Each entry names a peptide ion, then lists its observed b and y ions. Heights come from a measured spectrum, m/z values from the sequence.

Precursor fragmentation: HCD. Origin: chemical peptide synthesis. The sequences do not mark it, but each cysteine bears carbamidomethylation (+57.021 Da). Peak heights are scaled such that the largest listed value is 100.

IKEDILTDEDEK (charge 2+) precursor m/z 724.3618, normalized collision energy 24
147.113	11	y1
242.186	44	b2
276.155	39	y2
371.229	21	b3
391.182	8	y3
486.256	22	b4
520.225	15	y4
599.340	26	b5
635.252	10	y5
667.820	80	y11(2+)
712.424	25	b6
736.300	40	y6
813.472	6	b7
849.384	50	y7
928.499	12	b8
962.468	21	y8
1057.541	4	b9
1077.495	30	y9
1172.568	32	b10
1206.537	100	y10
1301.611	8	b11

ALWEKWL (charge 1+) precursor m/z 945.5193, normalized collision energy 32
185.128	18	b2
318.181	22	y2
371.208	100	b3
446.276	51	y3
500.250	65	b4
575.319	10	y4
628.345	20	b5
761.398	10	y5
814.425	76	b6

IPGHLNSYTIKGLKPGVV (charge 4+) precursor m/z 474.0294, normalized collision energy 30
118.086	7	y1
217.155	2	y2
371.229	18	y4
399.266	11	y8(2+)
405.224	8	b4
455.808	2	y9(2+)
499.324	4	y5
506.332	3	y10(2+)
508.296	2	b14(3+)
542.651	26	y15(3+)
561.658	16	y16(3+)
587.863	2	y11(2+)
594.009	100	y17(3+)
612.408	2	y6
631.379	3	y12(2+)
641.351	2	b12(2+)
669.429	23	y7
688.401	9	y13(2+)
744.943	10	y14(2+)
797.524	12	y8
813.472	2	y15(2+)
841.983	4	y16(2+)
910.608	1	y9
983.495	4	b9
1011.656	1	y10

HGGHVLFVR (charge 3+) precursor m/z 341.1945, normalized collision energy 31
175.119	49	y1
195.088	47	b2
244.622	8	b5(2+)
252.109	26	b3
274.187	15	y2
301.164	3	b6(2+)
385.737	5	y6(2+)
389.168	100	b4
421.256	83	y3
442.759	4	y8(2+)
488.236	15	b5
534.340	97	y4
601.320	2	b6
633.408	21	y5

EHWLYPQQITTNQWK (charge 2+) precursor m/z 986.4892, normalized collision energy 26
267.109	41	b2
333.192	4	y2
453.188	54	b3
566.272	41	b4
575.294	4	y4
622.325	3	y10(2+)
676.341	5	y5
703.857	3	y11(2+)
729.336	42	b5
777.389	11	y6
853.438	4	y13(2+)
890.473	3	y7
913.436	2	b14(2+)
921.968	3	y14(2+)
1018.532	3	y8
1082.505	2	b8
1195.589	4	b9
1243.643	100	y10
1406.706	32	y11
1511.728	2	b12
1519.790	12	y12
1639.786	3	b13
1705.870	9	y13

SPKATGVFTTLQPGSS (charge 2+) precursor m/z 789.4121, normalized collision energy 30
185.092	2	b2
193.082	4	y2
250.103	3	y3
313.187	2	b3
347.156	100	y4
384.224	2	b4
475.215	4	y5
485.272	3	b5
641.362	11	b7
689.346	2	y7
788.430	6	b8
889.478	5	b9
990.525	7	b10
1103.609	8	b11
1231.668	40	b12

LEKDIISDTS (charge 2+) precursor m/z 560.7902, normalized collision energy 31
106.050	30	y1
207.098	100	y2
243.134	40	b2
300.174	1	b5(2+)
322.124	4	y3
356.716	4	b6(2+)
371.229	8	b3
400.232	4	b7(2+)
409.157	11	y4
457.745	28	b8(2+)
486.256	46	b4
508.269	33	b9(2+)
522.241	7	y5
599.340	85	b5
712.424	71	b6
799.456	17	b7
878.447	27	y8
914.483	52	b8
1007.489	8	y9
1015.531	7	b9

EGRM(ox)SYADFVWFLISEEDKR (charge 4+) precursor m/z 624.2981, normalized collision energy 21
303.214	3	y2
370.655	6	b6(2+)
406.174	6	b7(2+)
438.725	3	y7(2+)
441.563	9	y10(3+)
463.687	12	b8(2+)
474.586	3	y11(3+)
495.267	6	y8(2+)
523.608	6	y12(3+)
537.221	19	b9(2+)
568.801	28	y9(2+)
586.756	9	b10(2+)
661.841	100	y10(2+)
711.375	38	y11(2+)
763.358	3	y6
784.909	22	y12(2+)
842.422	41	y13(2+)
877.941	38	y14(2+)
926.367	3	b8
1073.436	3	b9

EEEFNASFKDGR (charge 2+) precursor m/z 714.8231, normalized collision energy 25
175.119	4	y1
232.140	100	y2
259.092	21	b2
347.167	28	y3
388.135	26	b3
390.704	2	y7(2+)
447.725	9	y8(2+)
475.262	15	y4
521.259	31	y9(2+)
535.203	5	b4
585.781	59	y10(2+)
622.331	18	y5
649.246	5	b5
650.302	21	y11(2+)
709.363	58	y6
720.284	10	b6
780.400	38	y7
807.316	2	b7
894.443	46	y8
954.384	1	b8
1041.511	24	y9
1082.479	2	b9
1170.554	14	y10
1197.506	36	b10
1254.527	1	b11

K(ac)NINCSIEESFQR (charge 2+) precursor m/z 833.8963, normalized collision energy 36
175.119	21	y1
285.156	100	b2
303.178	8	y2
398.185	1	y6(2+)
398.240	25	b3
450.246	11	y3
512.283	6	b4
537.278	39	y4
666.321	30	y5
672.313	1	b5
795.363	39	y6
908.447	22	y7
995.479	47	y8
1155.510	42	y9
1269.553	70	y10
1364.615	2	b11
1382.637	31	y11
1496.680	10	y12

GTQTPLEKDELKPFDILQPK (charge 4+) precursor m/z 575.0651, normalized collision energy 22
159.076	30	b2
244.166	2	y2
287.135	4	b3
388.183	7	b4
479.274	6	y8(2+)
485.308	4	y4
524.299	4	y13(3+)
567.314	2	y14(3+)
598.392	2	y5
599.863	4	y10(2+)
605.008	1	y15(3+)
637.359	49	y16(3+)
664.385	2	y11(2+)
671.042	82	y17(3+)
713.728	100	y18(3+)
721.898	4	y12(2+)
850.430	2	b15(2+)
955.535	5	y16(2+)
957.540	4	y8

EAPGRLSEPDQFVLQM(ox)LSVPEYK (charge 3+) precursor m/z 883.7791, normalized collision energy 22
147.113	6	y1
310.176	6	y2
536.271	100	y4
555.779	4	y9(2+)
590.783	3	b11(2+)
612.321	3	y10(2+)
635.340	11	y5
664.318	9	b12(2+)
713.852	16	b13(2+)
722.372	13	y6
770.394	7	b14(2+)
834.423	7	b15(2+)
835.456	7	y7
840.421	10	b8
856.932	30	y14(2+)
905.458	3	y15(2+)
907.941	10	b16(2+)
964.483	13	b17(2+)
982.491	9	y8
1007.999	4	b18(2+)
1057.533	17	b19(2+)
1110.550	11	y9
1170.581	3	b21(2+)
1180.559	1	b11
1223.634	10	y10
1225.125	3	y21(2+)
1252.112	3	b22(2+)
1322.702	3	y11
1426.696	3	b13
1539.780	3	b14